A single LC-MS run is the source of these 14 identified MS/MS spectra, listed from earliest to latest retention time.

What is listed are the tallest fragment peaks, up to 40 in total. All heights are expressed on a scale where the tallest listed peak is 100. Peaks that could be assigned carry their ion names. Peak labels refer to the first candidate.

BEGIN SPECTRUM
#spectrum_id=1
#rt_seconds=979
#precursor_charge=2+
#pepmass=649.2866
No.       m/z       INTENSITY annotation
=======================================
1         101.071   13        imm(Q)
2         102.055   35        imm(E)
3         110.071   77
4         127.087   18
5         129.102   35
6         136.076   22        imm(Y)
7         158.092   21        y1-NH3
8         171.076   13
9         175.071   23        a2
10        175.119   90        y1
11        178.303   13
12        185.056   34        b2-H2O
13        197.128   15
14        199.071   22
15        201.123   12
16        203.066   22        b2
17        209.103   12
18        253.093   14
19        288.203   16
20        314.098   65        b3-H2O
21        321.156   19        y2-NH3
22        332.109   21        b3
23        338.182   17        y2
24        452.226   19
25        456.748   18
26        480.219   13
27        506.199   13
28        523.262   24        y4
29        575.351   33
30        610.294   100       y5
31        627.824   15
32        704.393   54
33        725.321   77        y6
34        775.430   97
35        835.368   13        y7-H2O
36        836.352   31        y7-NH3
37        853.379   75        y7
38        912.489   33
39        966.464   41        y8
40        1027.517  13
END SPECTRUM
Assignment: DSELQDSGQYR 99%

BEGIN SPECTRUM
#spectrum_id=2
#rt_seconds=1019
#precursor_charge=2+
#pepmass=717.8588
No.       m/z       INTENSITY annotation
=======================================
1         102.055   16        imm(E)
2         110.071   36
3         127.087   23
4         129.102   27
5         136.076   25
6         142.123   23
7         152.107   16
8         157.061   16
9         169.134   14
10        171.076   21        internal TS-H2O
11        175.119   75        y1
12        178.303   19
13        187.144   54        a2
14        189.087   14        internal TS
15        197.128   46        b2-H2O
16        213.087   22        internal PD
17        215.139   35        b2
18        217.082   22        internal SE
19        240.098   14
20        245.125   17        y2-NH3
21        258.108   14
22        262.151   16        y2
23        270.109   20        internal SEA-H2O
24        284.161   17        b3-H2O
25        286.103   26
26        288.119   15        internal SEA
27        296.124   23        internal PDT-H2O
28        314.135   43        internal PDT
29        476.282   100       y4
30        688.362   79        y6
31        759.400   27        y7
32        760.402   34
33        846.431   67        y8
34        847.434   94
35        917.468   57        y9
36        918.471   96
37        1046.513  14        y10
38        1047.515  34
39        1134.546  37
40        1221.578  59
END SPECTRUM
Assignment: LTSSEASAPDTISR 99%

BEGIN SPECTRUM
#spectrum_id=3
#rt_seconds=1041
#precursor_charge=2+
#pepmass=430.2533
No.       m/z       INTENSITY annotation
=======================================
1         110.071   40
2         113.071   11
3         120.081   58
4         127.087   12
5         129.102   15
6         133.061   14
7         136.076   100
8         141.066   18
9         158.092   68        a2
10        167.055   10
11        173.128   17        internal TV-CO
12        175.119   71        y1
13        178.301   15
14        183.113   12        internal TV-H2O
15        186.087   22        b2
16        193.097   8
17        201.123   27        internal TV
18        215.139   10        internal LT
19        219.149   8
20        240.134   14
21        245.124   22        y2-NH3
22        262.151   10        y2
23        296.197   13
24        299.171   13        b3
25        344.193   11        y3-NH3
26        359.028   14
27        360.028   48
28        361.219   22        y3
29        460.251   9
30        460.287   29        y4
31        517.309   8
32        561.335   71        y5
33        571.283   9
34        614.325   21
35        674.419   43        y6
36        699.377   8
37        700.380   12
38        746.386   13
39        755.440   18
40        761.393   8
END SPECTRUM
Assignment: NALTVVSR 99%

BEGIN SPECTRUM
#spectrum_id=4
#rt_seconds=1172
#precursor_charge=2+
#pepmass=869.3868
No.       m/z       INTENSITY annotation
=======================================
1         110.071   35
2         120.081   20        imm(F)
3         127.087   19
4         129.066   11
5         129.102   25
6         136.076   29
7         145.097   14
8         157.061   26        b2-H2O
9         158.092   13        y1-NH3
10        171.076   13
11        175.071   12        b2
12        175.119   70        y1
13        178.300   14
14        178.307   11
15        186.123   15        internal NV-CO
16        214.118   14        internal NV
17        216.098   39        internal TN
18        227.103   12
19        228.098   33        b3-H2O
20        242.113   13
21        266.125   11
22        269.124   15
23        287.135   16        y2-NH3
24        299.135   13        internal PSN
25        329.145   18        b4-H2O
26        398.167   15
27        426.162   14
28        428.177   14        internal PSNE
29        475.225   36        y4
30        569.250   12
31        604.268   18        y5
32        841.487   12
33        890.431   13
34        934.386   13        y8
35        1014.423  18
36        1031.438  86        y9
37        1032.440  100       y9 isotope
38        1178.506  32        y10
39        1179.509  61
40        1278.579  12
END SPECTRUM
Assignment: SSATNVFPSNEEGNER 90%

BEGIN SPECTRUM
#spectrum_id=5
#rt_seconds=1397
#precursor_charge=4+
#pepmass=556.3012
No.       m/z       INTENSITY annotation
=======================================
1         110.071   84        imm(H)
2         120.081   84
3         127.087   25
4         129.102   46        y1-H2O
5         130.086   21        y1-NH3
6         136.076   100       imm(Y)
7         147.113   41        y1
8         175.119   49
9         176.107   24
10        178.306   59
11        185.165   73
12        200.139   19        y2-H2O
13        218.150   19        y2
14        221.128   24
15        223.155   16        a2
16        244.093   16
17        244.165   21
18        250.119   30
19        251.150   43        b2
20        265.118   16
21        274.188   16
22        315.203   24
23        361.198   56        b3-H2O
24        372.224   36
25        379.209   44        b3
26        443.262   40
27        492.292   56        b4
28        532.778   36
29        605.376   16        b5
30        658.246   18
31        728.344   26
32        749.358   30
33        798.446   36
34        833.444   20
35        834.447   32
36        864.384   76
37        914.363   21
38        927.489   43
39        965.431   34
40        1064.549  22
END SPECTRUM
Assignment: HLQIIYEINHHHLQEVAK 90%
Likely interfering peptide: VIDEFHEANAVAGPAK [z=3] - y3 315.203, y4 372.224, y5 443.262, y9 798.446, y10 927.489, y11 1064.549

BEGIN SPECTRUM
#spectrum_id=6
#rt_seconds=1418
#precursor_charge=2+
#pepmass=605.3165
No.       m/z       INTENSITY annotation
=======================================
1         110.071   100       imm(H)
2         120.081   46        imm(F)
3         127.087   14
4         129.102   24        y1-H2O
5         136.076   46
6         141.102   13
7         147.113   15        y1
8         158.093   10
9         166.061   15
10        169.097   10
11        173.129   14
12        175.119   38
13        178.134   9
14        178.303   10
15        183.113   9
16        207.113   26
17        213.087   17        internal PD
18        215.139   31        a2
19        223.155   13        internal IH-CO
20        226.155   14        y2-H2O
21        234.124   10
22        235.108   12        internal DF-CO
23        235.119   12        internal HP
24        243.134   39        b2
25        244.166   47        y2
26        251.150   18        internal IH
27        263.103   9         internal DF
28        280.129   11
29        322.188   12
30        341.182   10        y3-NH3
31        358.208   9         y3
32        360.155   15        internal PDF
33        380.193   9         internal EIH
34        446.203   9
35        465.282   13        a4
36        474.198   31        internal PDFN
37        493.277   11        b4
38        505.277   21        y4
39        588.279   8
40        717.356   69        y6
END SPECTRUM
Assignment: IEIHPDFNPK 99%

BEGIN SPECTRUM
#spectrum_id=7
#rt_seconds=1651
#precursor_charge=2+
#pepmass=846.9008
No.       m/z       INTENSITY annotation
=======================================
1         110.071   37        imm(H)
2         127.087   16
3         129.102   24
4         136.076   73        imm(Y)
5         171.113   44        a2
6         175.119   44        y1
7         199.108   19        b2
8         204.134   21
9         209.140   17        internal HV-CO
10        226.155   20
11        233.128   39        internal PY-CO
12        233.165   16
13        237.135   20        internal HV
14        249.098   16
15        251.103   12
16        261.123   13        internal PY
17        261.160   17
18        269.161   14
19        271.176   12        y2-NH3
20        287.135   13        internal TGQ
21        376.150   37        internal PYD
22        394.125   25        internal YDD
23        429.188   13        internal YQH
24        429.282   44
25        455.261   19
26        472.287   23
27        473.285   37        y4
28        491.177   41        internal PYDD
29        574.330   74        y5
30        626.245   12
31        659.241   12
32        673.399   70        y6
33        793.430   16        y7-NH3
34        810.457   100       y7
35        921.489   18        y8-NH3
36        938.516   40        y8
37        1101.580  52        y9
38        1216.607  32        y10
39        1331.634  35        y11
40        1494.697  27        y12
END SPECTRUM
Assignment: TPYDDYQHVTGQLR 99%

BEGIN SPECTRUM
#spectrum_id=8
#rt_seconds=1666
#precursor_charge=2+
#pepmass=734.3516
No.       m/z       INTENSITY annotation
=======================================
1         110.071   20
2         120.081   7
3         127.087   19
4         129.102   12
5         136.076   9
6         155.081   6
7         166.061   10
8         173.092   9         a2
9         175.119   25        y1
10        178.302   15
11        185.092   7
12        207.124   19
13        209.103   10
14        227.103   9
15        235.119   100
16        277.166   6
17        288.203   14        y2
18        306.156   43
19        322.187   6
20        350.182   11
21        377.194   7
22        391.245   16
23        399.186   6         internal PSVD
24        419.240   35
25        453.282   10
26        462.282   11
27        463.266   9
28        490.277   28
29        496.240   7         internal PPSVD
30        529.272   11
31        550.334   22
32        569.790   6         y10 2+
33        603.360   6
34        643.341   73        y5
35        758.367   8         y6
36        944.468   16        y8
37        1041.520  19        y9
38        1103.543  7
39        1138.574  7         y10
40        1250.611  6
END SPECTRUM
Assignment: EAEPPSVDPEEIR 99%

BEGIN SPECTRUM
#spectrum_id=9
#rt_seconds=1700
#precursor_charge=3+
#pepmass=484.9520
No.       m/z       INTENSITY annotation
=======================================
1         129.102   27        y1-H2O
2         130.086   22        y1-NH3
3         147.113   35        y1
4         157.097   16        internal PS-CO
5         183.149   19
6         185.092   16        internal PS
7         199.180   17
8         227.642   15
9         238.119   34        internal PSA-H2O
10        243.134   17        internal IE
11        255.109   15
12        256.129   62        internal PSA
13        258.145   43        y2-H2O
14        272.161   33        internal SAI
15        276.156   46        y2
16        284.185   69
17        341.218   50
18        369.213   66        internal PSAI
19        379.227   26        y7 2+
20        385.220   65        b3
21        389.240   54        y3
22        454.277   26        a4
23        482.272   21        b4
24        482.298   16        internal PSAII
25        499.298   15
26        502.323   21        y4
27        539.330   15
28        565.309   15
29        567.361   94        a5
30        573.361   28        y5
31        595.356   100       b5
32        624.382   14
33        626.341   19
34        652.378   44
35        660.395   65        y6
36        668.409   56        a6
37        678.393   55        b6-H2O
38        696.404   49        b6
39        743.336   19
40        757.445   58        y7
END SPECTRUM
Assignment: LDRPLTPSAIIEK 99%

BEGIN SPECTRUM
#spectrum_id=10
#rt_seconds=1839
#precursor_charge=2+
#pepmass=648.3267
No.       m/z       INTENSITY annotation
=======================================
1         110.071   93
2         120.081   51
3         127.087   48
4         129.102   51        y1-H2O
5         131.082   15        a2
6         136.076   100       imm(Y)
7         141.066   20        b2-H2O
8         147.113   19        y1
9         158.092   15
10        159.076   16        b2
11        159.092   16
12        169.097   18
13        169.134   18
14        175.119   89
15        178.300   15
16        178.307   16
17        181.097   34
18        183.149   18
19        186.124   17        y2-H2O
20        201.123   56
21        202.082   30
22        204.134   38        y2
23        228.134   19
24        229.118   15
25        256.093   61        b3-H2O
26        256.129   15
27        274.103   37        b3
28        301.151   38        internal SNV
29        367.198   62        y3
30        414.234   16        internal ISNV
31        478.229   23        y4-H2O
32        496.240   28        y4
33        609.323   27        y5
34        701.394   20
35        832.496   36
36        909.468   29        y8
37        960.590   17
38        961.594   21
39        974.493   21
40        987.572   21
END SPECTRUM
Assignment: ASDISNVIEYGK 99%

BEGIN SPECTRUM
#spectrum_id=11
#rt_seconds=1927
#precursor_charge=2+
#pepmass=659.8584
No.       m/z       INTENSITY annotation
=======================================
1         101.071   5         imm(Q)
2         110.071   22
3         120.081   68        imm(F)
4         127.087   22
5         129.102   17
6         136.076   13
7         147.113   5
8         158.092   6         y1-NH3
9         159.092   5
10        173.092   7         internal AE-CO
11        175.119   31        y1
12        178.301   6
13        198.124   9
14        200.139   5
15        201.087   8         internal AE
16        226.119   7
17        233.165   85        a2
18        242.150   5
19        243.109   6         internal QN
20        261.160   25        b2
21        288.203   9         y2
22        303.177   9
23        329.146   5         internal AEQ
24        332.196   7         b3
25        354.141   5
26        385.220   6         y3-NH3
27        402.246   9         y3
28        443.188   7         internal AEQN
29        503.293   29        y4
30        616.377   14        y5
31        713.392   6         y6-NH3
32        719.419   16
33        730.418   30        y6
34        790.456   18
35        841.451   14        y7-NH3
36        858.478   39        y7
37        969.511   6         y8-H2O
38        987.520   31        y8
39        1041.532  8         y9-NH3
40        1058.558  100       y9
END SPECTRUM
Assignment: FIAEQNITNLR 99%

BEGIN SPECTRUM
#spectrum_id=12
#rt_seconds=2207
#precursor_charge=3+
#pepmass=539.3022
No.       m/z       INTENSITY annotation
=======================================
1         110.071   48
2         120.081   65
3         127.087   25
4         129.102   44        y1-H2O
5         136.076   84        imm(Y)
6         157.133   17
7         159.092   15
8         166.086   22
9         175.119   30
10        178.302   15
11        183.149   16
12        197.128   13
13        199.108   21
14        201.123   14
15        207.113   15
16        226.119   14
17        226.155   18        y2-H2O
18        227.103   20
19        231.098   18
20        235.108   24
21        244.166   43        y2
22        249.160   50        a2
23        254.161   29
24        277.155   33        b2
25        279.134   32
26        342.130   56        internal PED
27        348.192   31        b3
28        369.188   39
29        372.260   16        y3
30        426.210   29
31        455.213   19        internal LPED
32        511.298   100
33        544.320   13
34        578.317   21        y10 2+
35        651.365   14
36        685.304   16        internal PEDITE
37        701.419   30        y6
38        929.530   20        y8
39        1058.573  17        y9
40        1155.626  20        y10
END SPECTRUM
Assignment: IYALPEDITEVKPK 99%

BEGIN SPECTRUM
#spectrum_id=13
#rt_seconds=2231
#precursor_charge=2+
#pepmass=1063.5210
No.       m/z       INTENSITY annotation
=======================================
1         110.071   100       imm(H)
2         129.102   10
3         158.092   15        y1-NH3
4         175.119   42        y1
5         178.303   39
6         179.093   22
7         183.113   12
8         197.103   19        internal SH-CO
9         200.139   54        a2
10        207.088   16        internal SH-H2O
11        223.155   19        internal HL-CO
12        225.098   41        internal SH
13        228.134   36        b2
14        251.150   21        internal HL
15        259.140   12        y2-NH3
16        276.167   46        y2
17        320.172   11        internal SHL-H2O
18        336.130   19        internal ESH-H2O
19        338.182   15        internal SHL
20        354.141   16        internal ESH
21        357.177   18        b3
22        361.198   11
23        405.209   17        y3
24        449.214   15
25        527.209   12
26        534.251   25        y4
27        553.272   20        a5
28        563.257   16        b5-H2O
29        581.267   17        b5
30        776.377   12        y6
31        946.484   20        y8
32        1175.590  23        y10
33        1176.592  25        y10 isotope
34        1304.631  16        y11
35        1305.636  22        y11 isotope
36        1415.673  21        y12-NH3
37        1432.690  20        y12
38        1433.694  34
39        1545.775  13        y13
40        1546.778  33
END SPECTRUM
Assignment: NLESHLQETQGLLEEETR 99%

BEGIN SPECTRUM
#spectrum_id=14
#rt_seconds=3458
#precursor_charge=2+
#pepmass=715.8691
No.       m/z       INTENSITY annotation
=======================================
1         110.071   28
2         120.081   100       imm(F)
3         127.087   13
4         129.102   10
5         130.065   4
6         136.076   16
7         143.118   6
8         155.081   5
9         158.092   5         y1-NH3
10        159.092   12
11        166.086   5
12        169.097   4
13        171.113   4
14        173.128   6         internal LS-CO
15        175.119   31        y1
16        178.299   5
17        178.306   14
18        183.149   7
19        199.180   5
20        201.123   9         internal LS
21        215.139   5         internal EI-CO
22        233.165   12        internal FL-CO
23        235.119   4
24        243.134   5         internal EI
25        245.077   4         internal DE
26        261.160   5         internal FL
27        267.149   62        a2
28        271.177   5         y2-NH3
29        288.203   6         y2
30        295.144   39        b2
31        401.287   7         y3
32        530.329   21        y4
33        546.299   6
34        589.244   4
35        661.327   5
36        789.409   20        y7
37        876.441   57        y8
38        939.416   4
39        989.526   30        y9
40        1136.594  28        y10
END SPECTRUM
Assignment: FFFLSGSDEILR 99%

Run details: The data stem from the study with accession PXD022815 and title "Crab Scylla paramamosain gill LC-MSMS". organism=Scylla paramamosain. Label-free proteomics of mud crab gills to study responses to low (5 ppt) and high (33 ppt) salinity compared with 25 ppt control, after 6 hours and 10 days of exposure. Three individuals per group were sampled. The digestion used trypsin. Spectra were recorded on Orbitrap Fusion Lumos using HCD fragmentation.